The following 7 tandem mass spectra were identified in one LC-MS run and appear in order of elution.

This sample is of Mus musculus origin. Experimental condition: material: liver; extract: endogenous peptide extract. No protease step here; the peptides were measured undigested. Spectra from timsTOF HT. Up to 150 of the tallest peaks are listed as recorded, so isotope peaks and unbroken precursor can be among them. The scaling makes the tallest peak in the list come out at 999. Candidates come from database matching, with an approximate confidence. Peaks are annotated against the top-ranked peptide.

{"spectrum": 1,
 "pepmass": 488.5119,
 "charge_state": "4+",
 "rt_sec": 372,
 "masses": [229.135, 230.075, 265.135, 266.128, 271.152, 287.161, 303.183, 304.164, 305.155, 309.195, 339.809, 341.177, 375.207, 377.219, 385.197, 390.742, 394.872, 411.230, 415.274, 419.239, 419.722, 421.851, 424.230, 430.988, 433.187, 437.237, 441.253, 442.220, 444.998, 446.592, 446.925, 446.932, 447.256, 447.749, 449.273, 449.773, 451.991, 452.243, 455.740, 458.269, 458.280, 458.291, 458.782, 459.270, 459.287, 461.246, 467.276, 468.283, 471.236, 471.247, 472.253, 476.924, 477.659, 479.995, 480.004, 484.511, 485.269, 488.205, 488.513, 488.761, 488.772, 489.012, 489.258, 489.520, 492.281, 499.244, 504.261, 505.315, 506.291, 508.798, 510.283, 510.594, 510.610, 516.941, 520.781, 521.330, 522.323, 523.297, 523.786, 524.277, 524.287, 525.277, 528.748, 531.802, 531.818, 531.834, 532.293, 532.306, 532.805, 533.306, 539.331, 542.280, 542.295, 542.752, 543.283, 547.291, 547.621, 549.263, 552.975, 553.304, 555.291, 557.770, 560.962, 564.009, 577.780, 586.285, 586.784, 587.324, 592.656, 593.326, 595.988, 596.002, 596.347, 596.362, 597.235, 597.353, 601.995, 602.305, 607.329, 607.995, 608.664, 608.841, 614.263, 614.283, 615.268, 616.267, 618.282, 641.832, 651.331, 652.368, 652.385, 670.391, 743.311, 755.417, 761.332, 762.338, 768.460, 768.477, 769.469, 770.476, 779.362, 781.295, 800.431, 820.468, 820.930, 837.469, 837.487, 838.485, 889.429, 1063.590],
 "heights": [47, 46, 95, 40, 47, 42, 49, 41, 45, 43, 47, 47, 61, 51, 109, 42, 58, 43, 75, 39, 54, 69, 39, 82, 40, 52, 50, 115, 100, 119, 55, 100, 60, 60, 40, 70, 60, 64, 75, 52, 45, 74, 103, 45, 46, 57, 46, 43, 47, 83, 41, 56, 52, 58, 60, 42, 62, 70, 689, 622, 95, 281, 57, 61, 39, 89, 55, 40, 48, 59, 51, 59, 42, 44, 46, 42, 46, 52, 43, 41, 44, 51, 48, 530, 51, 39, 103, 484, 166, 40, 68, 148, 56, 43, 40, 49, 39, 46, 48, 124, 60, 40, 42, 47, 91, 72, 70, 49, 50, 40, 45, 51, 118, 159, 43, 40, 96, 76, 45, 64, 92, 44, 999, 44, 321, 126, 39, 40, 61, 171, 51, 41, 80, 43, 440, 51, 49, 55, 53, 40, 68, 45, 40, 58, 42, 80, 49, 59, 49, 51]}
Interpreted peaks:
mz,ion
271.152,b(3)
377.219,int TKF
385.197,b(5)
390.742,y(6)^2+
442.220,b(6)
446.592,y(11)^3+
446.925,y(11)^3+ isotope
447.256,y(11)^3+ 2nd isotope
471.247,a(7)
472.253,a(7) isotope
488.513,precursor^4+
488.761,precursor^4+ isotope
489.012,precursor^4+ 2nd isotope
499.244,b(7)
505.315,int KTKF
523.297,y(9)-NH3^2+
524.277,y(4)
531.802,y(9)^2+
539.331,int PQGKK
549.263,b(12)-NH3^2+
552.975,b(17)^3+
557.770,b(12)^2+
560.962,y(16)^3+
577.780,b(13)-NH3^2+
586.285,b(13)^2+
586.784,b(13)^2+ isotope
597.235,b(8)-NH3
601.995,b(18)^3+
614.263,b(8)
615.268,b(8) isotope
616.267,b(8) 2nd isotope
652.368,y(5)
755.417,y(13)^2+
761.332,b(9)
762.338,b(9) isotope
820.468,y(7)-NH3
837.487,y(7)
889.429,b(10)
Candidate sequences:
  GGRGGGGDFKPQGKKTKFE	0.99
Protein's organism: Mus musculus | Order not shown by the fragments: G1-R3, P11-Q12, T16-K17

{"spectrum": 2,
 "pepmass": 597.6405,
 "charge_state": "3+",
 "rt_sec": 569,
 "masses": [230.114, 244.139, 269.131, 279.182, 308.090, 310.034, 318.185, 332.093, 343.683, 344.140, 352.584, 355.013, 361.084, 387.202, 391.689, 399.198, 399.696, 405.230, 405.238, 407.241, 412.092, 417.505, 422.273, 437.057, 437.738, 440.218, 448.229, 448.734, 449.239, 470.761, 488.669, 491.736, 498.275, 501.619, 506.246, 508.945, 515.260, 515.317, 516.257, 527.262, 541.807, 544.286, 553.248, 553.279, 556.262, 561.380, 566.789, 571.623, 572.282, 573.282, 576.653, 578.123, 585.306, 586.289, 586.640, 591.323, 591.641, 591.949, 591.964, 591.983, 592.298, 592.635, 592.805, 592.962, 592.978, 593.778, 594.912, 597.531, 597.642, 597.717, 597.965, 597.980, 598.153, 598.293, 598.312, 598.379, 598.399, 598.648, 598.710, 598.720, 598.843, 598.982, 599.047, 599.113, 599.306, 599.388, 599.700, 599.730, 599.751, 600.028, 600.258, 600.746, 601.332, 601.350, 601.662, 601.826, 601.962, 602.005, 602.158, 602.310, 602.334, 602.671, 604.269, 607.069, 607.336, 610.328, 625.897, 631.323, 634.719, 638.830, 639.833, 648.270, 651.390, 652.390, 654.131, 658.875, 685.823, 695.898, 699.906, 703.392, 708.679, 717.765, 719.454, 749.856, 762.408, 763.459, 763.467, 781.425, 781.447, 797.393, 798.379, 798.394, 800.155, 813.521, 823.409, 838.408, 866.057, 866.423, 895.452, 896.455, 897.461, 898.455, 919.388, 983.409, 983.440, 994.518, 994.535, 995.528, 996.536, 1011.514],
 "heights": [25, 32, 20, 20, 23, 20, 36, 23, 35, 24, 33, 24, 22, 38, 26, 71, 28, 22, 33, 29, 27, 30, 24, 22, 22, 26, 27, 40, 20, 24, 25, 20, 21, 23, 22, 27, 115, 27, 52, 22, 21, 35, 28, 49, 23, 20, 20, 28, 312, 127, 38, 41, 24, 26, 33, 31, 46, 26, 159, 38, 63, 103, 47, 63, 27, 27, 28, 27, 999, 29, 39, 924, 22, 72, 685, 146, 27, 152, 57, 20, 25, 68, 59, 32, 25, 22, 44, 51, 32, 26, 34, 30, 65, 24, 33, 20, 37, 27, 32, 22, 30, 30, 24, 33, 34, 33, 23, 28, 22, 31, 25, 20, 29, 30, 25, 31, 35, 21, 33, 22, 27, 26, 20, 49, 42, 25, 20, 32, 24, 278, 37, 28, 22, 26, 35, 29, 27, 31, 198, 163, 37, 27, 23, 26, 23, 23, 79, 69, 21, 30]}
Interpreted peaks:
mz,ion
387.202,b(3)
399.198,b(7)^2+
399.696,b(7)^2+ isotope
422.273,y(3)
440.218,b(8)-NH3^2+
448.229,y(7)^2+
448.734,b(8)^2+
449.239,b(8)^2+ isotope
506.246,b(9)^2+
515.260,b(4)
544.286,a(5)
553.279,y(9)-NH3^2+
572.282,b(5)
573.282,b(5) isotope
591.641,precursor-H2O^3+
591.964,precursor-NH3^3+
592.298,precursor-NH3^3+ isotope
592.635,precursor-NH3^3+ 2nd isotope
597.642,precursor^3+
597.980,precursor^3+ isotope
598.312,precursor^3+ 2nd isotope
598.648,precursor^3+ 3rd isotope
610.328,y(10)^2+
638.830,y(11)^2+
651.390,y(5)
749.856,b(13)-H2O^2+
762.408,y(6)-H2O
797.393,b(7)
798.394,b(7) isotope
895.452,y(7)
896.455,y(7) isotope
897.461,y(7) 2nd isotope
994.518,y(8)
Candidate sequences:
  RTEQGPQVDETQFKK	0.99
Protein's organism: Mus musculus | Order not shown by the fragments: R1-E3, P6-Q7, T11-Q12, F13-K15

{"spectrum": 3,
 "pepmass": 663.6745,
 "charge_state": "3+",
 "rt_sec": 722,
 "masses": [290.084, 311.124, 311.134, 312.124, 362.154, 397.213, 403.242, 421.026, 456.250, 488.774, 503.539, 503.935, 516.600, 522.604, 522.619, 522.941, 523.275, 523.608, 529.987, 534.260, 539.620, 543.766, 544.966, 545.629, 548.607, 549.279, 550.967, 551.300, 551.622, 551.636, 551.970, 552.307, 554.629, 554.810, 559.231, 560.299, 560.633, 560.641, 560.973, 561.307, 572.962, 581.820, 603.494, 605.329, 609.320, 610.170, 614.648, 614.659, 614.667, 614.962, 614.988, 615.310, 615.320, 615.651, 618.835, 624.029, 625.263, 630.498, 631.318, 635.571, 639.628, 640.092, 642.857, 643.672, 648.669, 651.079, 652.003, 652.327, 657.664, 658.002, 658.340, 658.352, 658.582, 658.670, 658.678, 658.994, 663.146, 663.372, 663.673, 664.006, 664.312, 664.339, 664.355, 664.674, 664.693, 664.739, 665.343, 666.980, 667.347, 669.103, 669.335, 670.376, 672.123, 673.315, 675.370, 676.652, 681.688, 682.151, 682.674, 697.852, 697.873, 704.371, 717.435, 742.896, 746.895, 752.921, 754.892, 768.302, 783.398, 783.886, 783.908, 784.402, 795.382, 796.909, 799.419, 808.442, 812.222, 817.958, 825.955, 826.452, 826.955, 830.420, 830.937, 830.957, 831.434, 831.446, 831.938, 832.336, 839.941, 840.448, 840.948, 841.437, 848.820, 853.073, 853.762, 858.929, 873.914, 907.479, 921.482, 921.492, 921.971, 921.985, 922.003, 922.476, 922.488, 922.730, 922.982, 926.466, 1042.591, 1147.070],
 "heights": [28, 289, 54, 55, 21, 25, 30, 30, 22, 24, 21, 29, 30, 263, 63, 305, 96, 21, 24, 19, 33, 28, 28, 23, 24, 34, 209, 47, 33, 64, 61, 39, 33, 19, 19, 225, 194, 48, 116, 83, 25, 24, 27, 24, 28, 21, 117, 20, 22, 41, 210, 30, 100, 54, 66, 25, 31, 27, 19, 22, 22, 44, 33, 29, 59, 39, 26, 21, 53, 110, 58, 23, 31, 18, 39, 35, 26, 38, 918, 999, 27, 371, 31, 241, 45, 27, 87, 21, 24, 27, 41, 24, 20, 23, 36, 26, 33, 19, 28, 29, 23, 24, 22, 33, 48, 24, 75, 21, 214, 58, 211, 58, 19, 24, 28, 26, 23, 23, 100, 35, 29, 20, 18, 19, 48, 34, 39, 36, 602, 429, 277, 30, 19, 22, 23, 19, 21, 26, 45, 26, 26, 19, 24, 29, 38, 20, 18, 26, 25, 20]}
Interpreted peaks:
mz,ion
311.124,y(2)
581.820,b(10)-NH3^2+
618.835,b(11)^2+
657.664,precursor-H2O^3+
658.002,precursor-NH3^3+
658.340,precursor-NH3^3+ isotope
658.670,precursor-NH3^3+ 2nd isotope
663.673,precursor^3+
664.006,precursor^3+ isotope
664.339,precursor^3+ 2nd isotope
664.674,precursor^3+ 3rd isotope
697.873,b(13)^2+
754.892,b(14)^2+
783.398,b(15)^2+
830.937,b(16)-H2O^2+
831.434,b(16)-NH3^2+
831.446,b(16)-H2O^2+ isotope
831.938,b(16)-NH3^2+ isotope
839.941,b(16)^2+
840.448,b(16)^2+ isotope
840.948,b(16)^2+ 2nd isotope
921.482,b(17)^2+
921.985,b(17)^2+ isotope
922.488,b(17)^2+ 2nd isotope
922.982,b(17)^2+ 3rd isotope
926.466,y(17)^2+
1042.591,b(9)
Candidate sequences:
  HSKTRAFITHGGTNGIYE	0.90
Protein's organism: Mus musculus | Order not shown by the fragments: S2-T9, H10-G11, G12-T13

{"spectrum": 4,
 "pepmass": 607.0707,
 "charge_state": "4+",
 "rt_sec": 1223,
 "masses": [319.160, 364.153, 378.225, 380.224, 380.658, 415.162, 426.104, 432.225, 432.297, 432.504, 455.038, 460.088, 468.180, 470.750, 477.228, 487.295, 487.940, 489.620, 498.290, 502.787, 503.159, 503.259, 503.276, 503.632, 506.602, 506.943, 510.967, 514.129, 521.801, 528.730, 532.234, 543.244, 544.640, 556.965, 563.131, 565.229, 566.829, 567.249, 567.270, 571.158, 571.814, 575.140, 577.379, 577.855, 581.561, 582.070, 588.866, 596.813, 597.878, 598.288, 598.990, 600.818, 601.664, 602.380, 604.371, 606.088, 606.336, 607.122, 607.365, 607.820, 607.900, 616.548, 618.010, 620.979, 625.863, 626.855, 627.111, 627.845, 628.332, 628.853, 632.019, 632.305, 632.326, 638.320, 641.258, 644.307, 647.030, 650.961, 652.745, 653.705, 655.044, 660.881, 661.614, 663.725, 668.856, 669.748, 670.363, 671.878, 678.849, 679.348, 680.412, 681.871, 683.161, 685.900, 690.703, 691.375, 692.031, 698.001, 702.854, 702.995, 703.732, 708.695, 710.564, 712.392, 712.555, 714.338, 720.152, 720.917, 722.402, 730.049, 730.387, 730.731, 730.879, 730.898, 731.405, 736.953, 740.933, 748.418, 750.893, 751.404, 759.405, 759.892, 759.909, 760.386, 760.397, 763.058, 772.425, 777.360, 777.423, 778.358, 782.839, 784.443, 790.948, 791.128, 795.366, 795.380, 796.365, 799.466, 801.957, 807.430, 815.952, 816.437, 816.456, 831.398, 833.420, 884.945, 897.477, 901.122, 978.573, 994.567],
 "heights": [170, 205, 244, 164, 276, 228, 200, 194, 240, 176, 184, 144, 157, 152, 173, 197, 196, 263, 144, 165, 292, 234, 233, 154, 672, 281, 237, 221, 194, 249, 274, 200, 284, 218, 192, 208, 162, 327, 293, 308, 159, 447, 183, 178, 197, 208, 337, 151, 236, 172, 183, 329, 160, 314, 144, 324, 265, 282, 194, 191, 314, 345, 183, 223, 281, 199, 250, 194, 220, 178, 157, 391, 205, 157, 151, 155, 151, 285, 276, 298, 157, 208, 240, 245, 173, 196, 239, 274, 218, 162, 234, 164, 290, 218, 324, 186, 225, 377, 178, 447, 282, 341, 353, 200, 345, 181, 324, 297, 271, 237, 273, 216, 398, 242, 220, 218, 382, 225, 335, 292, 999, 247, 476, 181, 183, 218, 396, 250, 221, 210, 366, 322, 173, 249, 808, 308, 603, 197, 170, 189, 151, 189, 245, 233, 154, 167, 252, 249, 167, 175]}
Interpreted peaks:
mz,ion
432.225,y(3)
503.259,y(4)
506.602,b(15)^3+
632.305,y(5)
730.898,b(14)^2+
731.405,b(14)^2+ isotope
750.893,b(15)-NH3^2+
759.405,b(15)^2+
759.909,b(15)^2+ isotope
777.360,y(6)-H2O
778.358,y(6)-H2O isotope
795.366,y(6)
796.365,y(6) isotope
807.430,b(16)-NH3^2+
815.952,b(16)^2+
816.456,b(16)^2+ isotope
897.477,b(17)^2+
Candidate sequences:
  HPKTKAFIAHGGTNGIYEAIYH	0.90
Protein's organism: Mus musculus | Order not shown by the fragments: H1-N14, I20-H22

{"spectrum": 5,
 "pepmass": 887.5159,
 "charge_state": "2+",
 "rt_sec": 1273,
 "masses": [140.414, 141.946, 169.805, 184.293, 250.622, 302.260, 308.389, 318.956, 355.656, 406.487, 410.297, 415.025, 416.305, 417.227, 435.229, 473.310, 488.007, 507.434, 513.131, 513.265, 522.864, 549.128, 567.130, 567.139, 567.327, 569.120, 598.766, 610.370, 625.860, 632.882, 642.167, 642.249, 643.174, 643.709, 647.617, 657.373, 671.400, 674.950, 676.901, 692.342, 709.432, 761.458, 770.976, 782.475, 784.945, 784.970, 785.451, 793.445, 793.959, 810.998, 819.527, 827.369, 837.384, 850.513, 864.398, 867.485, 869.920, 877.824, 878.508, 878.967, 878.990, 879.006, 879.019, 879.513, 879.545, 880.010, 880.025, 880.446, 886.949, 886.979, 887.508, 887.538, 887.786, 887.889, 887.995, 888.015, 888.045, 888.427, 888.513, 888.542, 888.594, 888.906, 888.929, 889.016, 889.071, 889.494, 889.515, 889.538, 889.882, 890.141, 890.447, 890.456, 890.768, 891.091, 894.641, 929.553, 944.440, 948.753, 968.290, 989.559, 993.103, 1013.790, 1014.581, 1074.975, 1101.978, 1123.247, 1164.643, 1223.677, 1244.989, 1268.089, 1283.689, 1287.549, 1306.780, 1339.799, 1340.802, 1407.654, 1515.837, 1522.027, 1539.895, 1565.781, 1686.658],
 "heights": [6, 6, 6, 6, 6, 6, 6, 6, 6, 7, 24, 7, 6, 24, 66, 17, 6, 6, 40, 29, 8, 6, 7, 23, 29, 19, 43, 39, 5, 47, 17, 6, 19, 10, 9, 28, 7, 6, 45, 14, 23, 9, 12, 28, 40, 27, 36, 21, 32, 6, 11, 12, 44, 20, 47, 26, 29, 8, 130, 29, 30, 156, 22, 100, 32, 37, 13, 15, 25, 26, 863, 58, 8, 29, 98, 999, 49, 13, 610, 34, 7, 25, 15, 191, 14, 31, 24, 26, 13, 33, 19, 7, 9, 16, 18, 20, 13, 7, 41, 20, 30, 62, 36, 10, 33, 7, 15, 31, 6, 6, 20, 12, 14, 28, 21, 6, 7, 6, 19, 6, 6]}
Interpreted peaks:
mz,ion
417.227,b(4)-H2O
435.229,b(4)
473.310,y(5)
610.370,y(6)
709.432,y(7)
761.458,y(15)-H2O^2+
784.945,b(15)-NH3^2+
785.451,b(15)-NH3^2+ isotope
793.445,b(15)^2+
878.508,precursor-H2O^2+
878.990,precursor-NH3^2+
879.006,precursor-H2O^2+ isotope
879.513,precursor-H2O^2+ 2nd isotope
880.010,precursor-H2O^2+ 3rd isotope
887.508,precursor^2+
1164.643,b(11)
1283.689,b(12)-H2O
1339.799,y(13)
1340.802,y(13) isotope
1539.895,y(15)
Candidate sequences:
  HPSLPPVVHTVHGKVLG	0.90
Protein's organism: Mus musculus | Order not shown by the fragments: H1-P2, S3-L4, P5-T10, G13-V15, L16-G17

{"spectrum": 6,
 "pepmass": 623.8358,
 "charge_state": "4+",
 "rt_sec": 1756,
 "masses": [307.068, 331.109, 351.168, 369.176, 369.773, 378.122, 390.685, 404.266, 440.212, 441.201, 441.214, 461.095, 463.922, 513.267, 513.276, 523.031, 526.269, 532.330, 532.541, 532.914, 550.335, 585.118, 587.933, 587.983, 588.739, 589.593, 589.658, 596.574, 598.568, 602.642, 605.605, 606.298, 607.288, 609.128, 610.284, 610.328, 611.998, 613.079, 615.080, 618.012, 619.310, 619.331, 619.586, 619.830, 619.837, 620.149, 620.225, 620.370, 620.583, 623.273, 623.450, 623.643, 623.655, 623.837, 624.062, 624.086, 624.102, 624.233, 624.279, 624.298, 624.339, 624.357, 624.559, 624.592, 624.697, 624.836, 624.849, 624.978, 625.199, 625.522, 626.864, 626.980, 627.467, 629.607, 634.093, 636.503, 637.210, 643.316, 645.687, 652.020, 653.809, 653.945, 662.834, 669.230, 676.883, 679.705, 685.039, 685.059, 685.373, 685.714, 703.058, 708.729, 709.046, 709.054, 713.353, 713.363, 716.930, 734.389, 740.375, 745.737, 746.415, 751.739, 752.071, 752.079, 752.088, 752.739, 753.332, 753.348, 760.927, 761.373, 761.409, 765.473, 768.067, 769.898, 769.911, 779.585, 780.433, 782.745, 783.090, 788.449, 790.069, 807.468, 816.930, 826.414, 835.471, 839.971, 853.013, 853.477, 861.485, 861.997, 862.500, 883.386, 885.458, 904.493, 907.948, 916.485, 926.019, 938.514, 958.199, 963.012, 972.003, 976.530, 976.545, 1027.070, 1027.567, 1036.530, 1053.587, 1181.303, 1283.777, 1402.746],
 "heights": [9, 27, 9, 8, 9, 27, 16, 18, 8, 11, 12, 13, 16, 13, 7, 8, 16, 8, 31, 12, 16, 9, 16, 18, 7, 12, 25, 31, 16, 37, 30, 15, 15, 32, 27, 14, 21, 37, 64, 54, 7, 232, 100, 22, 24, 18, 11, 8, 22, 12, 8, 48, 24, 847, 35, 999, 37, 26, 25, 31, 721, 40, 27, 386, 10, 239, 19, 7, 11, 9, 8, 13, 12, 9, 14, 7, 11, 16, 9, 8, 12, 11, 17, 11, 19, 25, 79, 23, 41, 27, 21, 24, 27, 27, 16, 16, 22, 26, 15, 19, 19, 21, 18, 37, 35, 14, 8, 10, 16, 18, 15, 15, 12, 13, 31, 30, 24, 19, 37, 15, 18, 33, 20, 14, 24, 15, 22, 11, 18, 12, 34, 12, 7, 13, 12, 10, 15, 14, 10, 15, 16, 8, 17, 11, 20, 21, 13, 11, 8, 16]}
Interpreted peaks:
mz,ion
351.168,b(3)-H2O
369.176,b(3)
404.266,y(3)-H2O
440.212,b(4)
441.201,b(8)-H2O^2+
532.330,y(4)-H2O
550.335,y(4)
619.331,precursor-H2O^4+
619.586,precursor-NH3^4+
619.837,precursor-NH3^4+ isotope
623.837,precursor^4+
624.086,precursor^4+ isotope
676.883,y(10)^2+
685.039,y(16)^3+
685.373,y(16)^3+ isotope
708.729,y(17)^3+
713.353,b(12)^2+
751.739,y(18)^3+
752.071,y(18)^3+ isotope
752.079,y(18)^3+ isotope
753.348,b(7)-H2O
761.373,b(13)-NH3^2+
769.898,b(13)^2+
782.745,b(19)^3+
788.449,y(12)-H2O^2+
807.468,y(6)
861.485,y(13)^2+
907.948,b(15)^2+
926.019,y(14)^2+
963.012,b(16)-H2O^2+
972.003,b(16)^2+
976.545,y(15)^2+
1027.070,y(16)^2+
1027.567,y(16)^2+ isotope
1053.587,y(17)-H2O^2+
Candidate sequences:
  [Gln->pyro-Glu]-QKEATTEQQLRELFEKQKFK	0.99
Protein's organism: Mus musculus | Order not shown by the fragments: Q1-K2, Q8-L10, R11-E12, Q17-F19

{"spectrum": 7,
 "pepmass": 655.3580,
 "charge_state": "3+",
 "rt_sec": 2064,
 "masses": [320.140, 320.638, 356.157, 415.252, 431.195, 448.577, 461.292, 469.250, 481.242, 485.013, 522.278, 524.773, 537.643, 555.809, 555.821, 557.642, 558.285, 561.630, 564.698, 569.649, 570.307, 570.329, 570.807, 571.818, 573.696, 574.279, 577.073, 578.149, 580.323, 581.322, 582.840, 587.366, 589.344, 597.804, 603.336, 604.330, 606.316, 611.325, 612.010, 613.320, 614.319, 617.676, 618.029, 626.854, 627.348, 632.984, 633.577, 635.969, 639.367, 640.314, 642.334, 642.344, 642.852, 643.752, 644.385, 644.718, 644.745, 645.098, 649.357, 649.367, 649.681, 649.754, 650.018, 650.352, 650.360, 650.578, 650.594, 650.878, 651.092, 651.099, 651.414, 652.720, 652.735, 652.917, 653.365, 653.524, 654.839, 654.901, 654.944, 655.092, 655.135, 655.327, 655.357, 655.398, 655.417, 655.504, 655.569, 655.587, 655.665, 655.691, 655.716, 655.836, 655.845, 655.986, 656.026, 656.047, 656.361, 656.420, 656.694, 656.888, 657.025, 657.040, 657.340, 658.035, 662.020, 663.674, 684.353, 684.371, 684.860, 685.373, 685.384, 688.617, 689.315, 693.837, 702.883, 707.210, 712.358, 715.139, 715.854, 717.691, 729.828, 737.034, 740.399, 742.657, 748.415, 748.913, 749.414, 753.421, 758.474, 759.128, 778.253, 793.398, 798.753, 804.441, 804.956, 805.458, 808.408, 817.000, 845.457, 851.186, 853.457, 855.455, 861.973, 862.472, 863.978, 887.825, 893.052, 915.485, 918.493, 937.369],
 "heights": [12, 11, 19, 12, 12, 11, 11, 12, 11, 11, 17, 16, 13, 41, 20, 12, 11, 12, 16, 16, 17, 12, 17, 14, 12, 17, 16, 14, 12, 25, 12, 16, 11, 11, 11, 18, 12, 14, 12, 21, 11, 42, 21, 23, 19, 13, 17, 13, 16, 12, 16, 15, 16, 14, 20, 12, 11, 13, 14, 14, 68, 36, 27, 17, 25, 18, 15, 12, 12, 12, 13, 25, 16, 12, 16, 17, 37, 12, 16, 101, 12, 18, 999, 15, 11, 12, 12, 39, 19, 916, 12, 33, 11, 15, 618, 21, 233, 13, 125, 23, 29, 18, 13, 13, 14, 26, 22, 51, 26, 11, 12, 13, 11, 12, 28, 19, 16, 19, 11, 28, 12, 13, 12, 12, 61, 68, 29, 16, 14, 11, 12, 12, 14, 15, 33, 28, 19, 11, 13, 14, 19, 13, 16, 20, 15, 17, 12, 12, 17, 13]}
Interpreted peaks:
mz,ion
356.157,b(3)
469.250,b(4)
570.307,y(12)^2+
570.807,y(12)^2+ isotope
574.279,y(6)
603.336,b(11)-NH3^2+
617.676,y(18)^3+
626.854,y(13)^2+
649.357,precursor-H2O^3+
649.681,precursor-NH3^3+
650.018,precursor-NH3^3+ isotope
650.352,precursor-NH3^3+ 2nd isotope
655.357,precursor^3+
684.371,y(14)^2+
712.358,b(6)
748.415,y(15)^2+
748.913,y(15)^2+ isotope
749.414,y(15)^2+ 2nd isotope
804.956,y(16)^2+
805.458,y(16)^2+ isotope
853.457,y(17)-NH3^2+
855.455,y(9)
861.973,y(17)^2+
862.472,y(17)^2+ isotope
Candidate sequences:
  [Acetyl]-AQNLKDLAGRLPAGPRGMG	0.90
Protein's organism: Mus musculus | Order not shown by the fragments: A8-R10, L11-A13, G14-G19